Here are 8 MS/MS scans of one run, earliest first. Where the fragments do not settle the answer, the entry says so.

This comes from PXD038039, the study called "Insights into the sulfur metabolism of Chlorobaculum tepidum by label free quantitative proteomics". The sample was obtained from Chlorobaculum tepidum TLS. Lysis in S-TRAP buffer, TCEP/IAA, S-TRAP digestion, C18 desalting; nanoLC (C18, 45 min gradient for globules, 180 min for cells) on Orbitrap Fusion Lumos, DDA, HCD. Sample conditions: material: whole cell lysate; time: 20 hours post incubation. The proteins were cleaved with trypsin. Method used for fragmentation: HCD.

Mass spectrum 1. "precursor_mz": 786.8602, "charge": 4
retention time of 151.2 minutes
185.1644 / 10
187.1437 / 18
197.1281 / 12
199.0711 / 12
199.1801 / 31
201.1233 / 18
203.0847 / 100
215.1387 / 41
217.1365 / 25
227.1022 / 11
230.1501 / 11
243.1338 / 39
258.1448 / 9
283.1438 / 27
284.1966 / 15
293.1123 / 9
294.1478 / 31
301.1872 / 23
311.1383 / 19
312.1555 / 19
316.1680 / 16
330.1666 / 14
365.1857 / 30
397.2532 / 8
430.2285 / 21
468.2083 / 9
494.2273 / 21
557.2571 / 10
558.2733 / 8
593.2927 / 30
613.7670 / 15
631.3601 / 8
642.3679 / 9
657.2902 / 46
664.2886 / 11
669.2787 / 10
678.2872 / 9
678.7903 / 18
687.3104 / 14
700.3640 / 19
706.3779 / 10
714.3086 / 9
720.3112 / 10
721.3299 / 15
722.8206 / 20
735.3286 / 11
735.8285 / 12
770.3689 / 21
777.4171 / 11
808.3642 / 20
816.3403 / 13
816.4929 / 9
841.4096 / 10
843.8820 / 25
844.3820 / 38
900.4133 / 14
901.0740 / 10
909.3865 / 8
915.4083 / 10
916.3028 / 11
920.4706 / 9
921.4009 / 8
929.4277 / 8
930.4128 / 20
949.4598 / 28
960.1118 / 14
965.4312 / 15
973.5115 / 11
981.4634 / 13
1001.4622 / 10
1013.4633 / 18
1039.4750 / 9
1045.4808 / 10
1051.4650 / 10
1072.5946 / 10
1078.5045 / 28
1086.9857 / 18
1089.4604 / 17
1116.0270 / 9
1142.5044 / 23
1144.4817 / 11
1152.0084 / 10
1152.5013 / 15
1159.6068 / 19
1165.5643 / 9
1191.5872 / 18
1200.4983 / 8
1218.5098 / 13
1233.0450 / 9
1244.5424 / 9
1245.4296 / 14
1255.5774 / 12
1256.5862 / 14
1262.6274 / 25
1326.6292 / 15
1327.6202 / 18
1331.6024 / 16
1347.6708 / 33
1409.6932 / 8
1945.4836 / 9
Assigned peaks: 294.1478 [y2 +M(ox)K], 365.1857 [y3 +A], 494.2273 [y4 +E], 657.2902 [y5 +Y], 770.3689 [y6 +L], 841.4096 [y7 +A], 1013.4633 [y9 +GD], 1142.5044 [y10 +E], 1255.5774 [y11 +I], 1326.6292 [y12 +A], 900.4133 [y24(3+)], 203.0847 [b2 +AM], 316.1680 [b3 +L], 1001.4622 [b18(2+)], 1152.0084 [b21(2+) +EGD], 230.1501 [y2-CH4SO], 301.1872 [y3-CH4SO], 430.2285 [y4-CH4SO], 593.2927 [y5-CH4SO], 706.3779 [y6-CH4SO], 777.4171 [y7-CH4SO], 949.4598 [y9-CH4SO], 1078.5045 [y10-CH4SO], 1191.5872 [y11-CH4SO], 1262.6274 [y12-CH4SO], 1409.6932 [y13-CH4SO], 557.2571 [b10-H2O(2+)], 258.1448 [SIG internal], 312.1555 [LES-H2O internal], 330.1666 [LES internal], 1152.5013 [b21(2+)+i], 1256.5862 [y11+i]
Proposed sequence: AMLESIGYHEVGMDHFAIEGDALYEAM(ox)K selected as M+1 [highly likely]
Mods: oxidation on M27 | Backbone bonds with an ion: 13 of 27 | Measured neutral mass: 3143.412 Da (M+1 peak)

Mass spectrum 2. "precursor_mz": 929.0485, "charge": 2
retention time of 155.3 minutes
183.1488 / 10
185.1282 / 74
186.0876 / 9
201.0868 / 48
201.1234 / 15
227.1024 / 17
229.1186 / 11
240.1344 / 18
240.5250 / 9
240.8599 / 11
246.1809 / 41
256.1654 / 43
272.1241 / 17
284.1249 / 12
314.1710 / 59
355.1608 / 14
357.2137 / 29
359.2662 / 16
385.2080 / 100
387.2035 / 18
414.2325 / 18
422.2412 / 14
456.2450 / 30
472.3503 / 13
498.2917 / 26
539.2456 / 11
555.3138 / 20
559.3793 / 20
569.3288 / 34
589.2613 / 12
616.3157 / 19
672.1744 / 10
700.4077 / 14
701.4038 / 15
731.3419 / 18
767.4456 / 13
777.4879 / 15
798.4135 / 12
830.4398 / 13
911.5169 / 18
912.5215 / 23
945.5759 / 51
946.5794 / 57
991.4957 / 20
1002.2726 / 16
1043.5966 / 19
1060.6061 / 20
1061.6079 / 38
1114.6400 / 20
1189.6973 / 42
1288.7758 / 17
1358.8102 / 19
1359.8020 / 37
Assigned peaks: 246.1809 [y2 +VK], 359.2662 [y3 +I], 472.3503 [y4 +L], 559.3793 [y5 +S], 777.4879 [y7 +AF], 945.5759 [y9 +PA], 1060.6061 [y10 +D], 1358.8102 [y13 +AVK], 185.1282 [b2 +AL], 256.1654 [b3 +A], 385.2080 [b4 +E], 498.2917 [b5 +I], 569.3288 [b6 +A], 911.5169 [b9 +VKD], 1061.6079 [b11-H2O], 357.2137 [a4], 201.0868 [AE internal], 201.1234 [SL internal], 240.1344 [PAA internal], 284.1249 [DPA internal], 314.1710 [LAE internal], 355.1608 [DPAA internal], 387.2035 [PAAF internal], 414.2325 [AVKD internal], 912.5215 [b9+i], 946.5794 [y9+i], 1359.8020 [y13+i]
Proposed sequence: ALAEIAVKDPAAFSLIVK selected as M+1 [almost certain]
Mods: none | Backbone bonds with an ion: 12 of 17 | Measured neutral mass: 1856.082 Da (M+1 peak)

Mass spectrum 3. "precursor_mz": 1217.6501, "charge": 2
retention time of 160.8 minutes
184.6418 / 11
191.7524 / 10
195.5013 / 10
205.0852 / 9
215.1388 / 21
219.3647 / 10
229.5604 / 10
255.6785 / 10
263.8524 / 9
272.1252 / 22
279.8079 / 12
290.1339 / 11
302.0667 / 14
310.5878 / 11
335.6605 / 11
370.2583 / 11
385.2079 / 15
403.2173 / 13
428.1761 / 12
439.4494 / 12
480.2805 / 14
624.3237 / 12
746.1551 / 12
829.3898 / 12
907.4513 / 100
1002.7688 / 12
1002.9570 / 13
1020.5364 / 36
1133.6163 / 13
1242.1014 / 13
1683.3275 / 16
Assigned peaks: 480.2805 [y4], 907.4513 [y8], 1020.5364 [y9 +I], 1133.6163 [y10 +I], 290.1339 [b3 +STT], 403.2173 [b4 +L], 272.1252 [b3-H2O], 385.2079 [b4-H2O], 829.3898 [b8-NH3], 215.1388 [TL internal], 428.1761 [PNSE internal]
Proposed sequence: STTLLTNDNINIIIPNSEFVSK selected as M+1 [highly likely]
Mods: none | Backbone bonds with an ion: 6 of 21 | Measured neutral mass: 2433.286 Da (M+1 peak)

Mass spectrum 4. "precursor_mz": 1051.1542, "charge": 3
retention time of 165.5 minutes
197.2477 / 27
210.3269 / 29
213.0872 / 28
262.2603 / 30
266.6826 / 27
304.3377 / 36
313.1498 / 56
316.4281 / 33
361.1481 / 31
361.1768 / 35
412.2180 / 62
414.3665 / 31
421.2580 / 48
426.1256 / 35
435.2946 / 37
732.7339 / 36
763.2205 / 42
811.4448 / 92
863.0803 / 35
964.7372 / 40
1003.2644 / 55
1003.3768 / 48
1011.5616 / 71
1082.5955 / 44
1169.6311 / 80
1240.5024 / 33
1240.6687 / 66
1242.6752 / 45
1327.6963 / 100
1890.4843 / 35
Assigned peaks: 421.2580 [y3 +FVR], 811.4448 [y6 +YNL], 1011.5616 [y8 +TV], 1082.5955 [y9 +A], 1169.6311 [y10 +S], 1240.6687 [y11 +A], 1327.6963 [y12 +S], 313.1498 [b4-H2O], 412.2180 [b5-H2O], 213.0872 [PD internal]
Proposed sequence: ASATVMPDTTEM(ox)SGQNWSASATVYNLFVR selected as M+1 [about even]; ASATVM(ox)PDTTEMSGQNWSASATVYNLFVR selected as M+1 [less likely]; ASATVMPDTTEMSGQNW(ox)SASATVYNLFVR selected as M+1 [less likely]
The site of the modification is ambiguous.
Measured neutral mass: 3150.441 Da (M+1 peak)

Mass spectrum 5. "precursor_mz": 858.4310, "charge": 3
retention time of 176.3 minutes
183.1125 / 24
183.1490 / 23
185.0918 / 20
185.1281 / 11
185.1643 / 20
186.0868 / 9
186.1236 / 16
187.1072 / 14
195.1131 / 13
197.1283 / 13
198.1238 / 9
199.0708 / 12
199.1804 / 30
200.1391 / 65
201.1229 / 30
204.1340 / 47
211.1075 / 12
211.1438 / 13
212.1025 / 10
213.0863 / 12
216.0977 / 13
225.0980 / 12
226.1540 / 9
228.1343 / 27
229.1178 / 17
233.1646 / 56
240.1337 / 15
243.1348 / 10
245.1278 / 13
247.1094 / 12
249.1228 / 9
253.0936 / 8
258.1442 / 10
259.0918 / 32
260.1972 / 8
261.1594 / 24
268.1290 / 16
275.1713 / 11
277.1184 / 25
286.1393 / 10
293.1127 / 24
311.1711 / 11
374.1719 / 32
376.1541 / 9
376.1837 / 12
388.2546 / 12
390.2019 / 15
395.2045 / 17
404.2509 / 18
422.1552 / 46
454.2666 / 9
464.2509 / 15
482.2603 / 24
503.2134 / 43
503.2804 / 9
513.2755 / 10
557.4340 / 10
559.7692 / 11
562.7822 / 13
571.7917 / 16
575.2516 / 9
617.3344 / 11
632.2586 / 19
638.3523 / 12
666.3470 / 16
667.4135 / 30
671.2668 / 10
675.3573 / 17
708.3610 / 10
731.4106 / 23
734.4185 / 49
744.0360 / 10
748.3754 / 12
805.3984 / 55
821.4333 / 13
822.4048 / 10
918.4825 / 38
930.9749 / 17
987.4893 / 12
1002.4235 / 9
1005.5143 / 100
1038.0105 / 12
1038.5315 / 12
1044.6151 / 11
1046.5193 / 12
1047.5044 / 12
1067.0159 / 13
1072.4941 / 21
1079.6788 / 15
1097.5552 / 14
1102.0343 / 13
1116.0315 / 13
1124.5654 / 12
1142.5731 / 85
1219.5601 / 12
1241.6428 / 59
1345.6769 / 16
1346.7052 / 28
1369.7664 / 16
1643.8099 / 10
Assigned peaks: 617.3344 [y5], 748.3754 [y6 +M], 805.3984 [y7 +G], 918.4825 [y8 +I], 1005.5143 [y9 +S], 1142.5731 [y10 +H], 571.7917 [y10(2+)], 1241.6428 [y11 +V], 1046.5193 [y19(2+)], 1102.0343 [y20(2+) +E(-h2o)], 243.1348 [b2 +EL], 482.2603 [b4 +KE(-h2o)], 1072.4941 [b10], 1219.5601 [b11 +F], 513.2755 [y4-NH3], 1124.5654 [y10-H2O], 562.7822 [y10-H2O(2+)], 1038.0105 [y19-NH3(2+)], 464.2509 [b4-H2O], 454.2666 [a4], 240.1337 [SIG-H2O internal], 258.1442 [SIG internal], 376.1837 [DFI internal], 395.2045 [HSIG internal]
Proposed sequence: ELKE(-h2o)TMGSVDFIVHSIGMSQNIR [highly likely]
Mods: dehydration on E4 | Mass error: -2.6 ppm | Backbone bonds with an ion: 12 of 22 | Measured neutral mass: 2572.271 Da

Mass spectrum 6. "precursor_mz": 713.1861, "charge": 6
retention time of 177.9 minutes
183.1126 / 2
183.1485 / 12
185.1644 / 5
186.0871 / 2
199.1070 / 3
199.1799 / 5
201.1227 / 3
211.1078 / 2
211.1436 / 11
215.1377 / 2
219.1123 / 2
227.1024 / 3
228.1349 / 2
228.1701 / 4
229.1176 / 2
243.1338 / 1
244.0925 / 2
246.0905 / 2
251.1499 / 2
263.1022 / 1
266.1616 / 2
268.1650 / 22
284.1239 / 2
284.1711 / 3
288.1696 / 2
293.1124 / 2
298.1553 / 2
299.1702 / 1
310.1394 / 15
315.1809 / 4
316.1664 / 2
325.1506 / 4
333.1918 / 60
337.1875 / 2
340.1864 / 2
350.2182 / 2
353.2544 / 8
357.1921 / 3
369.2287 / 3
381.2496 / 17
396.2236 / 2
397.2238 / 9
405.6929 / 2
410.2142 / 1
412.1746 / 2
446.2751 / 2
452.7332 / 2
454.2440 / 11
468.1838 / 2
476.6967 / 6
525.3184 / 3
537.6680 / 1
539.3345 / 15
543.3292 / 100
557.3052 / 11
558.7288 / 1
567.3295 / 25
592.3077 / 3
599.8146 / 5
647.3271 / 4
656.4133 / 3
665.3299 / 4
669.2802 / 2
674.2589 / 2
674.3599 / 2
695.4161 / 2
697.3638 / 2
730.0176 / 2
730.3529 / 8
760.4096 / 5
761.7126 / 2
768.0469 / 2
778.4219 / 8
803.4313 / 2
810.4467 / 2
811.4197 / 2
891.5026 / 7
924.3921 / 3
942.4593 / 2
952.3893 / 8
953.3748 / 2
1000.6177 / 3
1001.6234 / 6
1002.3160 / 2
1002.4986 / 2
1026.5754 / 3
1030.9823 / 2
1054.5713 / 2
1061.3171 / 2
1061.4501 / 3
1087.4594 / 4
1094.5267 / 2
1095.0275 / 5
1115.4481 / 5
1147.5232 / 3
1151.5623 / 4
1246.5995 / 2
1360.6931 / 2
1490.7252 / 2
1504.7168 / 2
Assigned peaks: 284.1711 [y2 +HK], 674.3599 [y5 +YNL], 811.4197 [y6 +H], 942.4593 [y7 +M], 1094.5267 [y19(2+)], 730.0176 [y19(3+)], 350.2182 [b3 +LVH], 665.3299 [b7], 778.4219 [b8 +L], 891.5026 [b9 +L], 1054.5713 [b10 +Y], 266.1616 [y2-H2O], 647.3271 [b7-H2O], 760.4096 [b8-H2O], 185.1644 [a2], 1026.5754 [a10], 730.3529 [y19(3+)+i], 1095.0275 [y19(2+)+i]
Proposed sequence: LVHGNGSLLYMDGANMNALLGITRPGDMGFDVMHYNLHK selected as M+2 [highly likely]
Mods: none | Backbone bonds with an ion: 10 of 38 | Measured neutral mass: 4273.073 Da (M+2 peak)

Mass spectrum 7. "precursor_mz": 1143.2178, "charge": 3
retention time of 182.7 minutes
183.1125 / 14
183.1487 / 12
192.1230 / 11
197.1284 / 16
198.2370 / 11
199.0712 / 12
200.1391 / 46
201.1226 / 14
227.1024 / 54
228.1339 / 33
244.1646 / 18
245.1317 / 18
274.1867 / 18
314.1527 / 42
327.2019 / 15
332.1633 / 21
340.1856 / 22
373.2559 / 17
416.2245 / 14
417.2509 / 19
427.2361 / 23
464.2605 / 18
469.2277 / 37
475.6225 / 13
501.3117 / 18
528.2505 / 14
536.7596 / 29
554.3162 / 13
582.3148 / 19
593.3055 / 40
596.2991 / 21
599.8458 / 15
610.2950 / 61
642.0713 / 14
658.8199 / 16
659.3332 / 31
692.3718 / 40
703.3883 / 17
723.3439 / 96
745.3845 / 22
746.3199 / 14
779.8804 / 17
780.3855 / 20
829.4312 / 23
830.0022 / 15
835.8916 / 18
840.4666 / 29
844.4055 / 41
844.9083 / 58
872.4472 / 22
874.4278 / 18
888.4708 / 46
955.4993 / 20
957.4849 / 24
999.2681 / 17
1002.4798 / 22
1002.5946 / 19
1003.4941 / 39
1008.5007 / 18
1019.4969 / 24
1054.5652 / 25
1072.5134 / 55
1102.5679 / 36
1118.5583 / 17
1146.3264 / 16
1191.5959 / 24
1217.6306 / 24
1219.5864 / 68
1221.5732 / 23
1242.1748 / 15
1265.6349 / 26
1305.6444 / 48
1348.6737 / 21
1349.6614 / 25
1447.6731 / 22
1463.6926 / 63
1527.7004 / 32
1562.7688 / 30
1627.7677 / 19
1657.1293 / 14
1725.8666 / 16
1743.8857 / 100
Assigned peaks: 274.1867 [y2 +VR], 373.2559 [y3 +V], 501.3117 [y4 +Q], 703.3883 [y6 +AM], 888.4708 [y8 +NA], 1003.4941 [y9 +D], 1102.5679 [y10 +V], 1265.6349 [y11 +Y], 1527.7004 [y13 +DM(ox)], 228.1339 [b2 +NI], 327.2019 [b3 +V], 464.2605 [b4 +H], 593.3055 [b5 +E], 692.3718 [b6 +V], 829.4312 [b7 +H], 957.4849 [b8 +Q], 1072.5134 [b9 +D], 536.7596 [b9(2+)], 1219.5864 [b10 +F], 610.2950 [b10(2+)], 658.8199 [b11(2+) +P], 723.3439 [b12(2+) +E], 779.8804 [b13(2+) +I], 844.4055 [b14(2+) +E], 1348.6737 [y12-CH4SO], 1463.6926 [y13-CH4SO], 1562.7688 [y14-CH4SO], 528.2505 [b9-NH3(2+)], 835.8916 [b14-NH3(2+)], 200.1391 [a2], 1191.5959 [a10], 227.1024 [PE internal], 340.1856 [PEI internal], 469.2277 [PEIE internal], 582.3148 [PEIEL internal], 780.3855 [b13(2+)+i], 844.9083 [b14(2+)+i]
Proposed sequence: NIVHEVHQDFPEIELVDM(ox)YVDNAAMQVVR selected as M+1 [almost certain]
Mods: oxidation on M18 | Backbone bonds with an ion: 22 of 28 | Measured neutral mass: 3426.632 Da (M+1 peak)

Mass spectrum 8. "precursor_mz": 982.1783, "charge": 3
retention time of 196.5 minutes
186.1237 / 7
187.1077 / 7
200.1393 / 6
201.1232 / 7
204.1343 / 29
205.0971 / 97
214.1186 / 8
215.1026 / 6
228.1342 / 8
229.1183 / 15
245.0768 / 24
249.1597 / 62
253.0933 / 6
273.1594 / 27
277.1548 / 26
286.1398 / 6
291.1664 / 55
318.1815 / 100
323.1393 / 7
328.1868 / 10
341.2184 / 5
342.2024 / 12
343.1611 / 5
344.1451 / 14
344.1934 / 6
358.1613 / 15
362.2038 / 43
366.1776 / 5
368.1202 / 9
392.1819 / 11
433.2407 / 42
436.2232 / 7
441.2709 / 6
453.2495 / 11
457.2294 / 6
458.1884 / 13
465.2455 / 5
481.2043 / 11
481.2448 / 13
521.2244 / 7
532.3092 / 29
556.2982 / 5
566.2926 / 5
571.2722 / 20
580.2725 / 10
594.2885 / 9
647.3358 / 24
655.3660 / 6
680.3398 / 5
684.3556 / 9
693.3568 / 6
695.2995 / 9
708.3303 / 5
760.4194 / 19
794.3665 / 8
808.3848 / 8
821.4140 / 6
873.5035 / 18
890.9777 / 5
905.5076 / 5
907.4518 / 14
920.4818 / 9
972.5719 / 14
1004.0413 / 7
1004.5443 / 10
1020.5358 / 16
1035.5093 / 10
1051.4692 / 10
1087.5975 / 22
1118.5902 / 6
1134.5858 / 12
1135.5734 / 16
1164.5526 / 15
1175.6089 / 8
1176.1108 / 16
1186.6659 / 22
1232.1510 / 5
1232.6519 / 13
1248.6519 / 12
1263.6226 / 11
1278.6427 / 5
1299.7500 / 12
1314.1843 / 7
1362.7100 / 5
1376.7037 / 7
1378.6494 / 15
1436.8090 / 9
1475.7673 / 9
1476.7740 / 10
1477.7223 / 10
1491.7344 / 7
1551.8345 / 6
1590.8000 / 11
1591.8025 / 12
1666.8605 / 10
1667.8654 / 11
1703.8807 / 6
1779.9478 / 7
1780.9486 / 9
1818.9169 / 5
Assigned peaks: 204.1343 [y2 +GK], 291.1664 [y3 +S], 362.2038 [y4 +A], 433.2407 [y5 +A], 532.3092 [y6 +V], 647.3358 [y7 +D], 760.4194 [y8 +L], 873.5035 [y9 +L], 972.5719 [y10 +V], 1087.5975 [y11 +D], 1186.6659 [y12 +V], 1299.7500 [y13 +L], 1436.8090 [y14 +H], 1551.8345 [y15 +D], 1666.8605 [y16 +D], 1779.9478 [y17 +L], 1118.5902 [y21(2+)], 1176.1108 [y22(2+) +D], 1232.6519 [y23(2+) +I], 1314.1843 [y24(2+) +Y], 205.0971 [b2 +GF], 318.1815 [b3 +L], 481.2448 [b4 +Y], 186.1237 [y2-H2O], 187.1077 [y2-NH3], 273.1594 [y3-H2O], 344.1934 [y4-H2O], 453.2495 [a4], 201.1232 [ID-CO internal], 215.1026 [VN(deam) internal], 229.1183 [ID internal], 245.0768 [DE internal], 249.1597 [LY-CO internal], 253.0933 [DH internal], 277.1548 [LY internal], 286.1398 [DVA internal], 328.1868 [VN(deam)L internal], 342.2024 [N(deam)LL internal], 344.1451 [DEV internal], 358.1613 [IDE internal], 366.1776 [DHL internal], 368.1202 [DDH internal], 392.1819 [YID internal], 441.2709 [VN(deam)LL internal], 457.2294 [IDEV internal], 465.2455 [DHLV internal], 481.2043 [LDDH internal], 521.2244 [YIDE internal], 1667.8654 [y16+i], 1780.9486 [y17+i]
Proposed sequence: GFLYIDEVN(deam)LLDDHLVDVLLDVAASGK [more likely than not]
Measured neutral mass: 2943.513 Da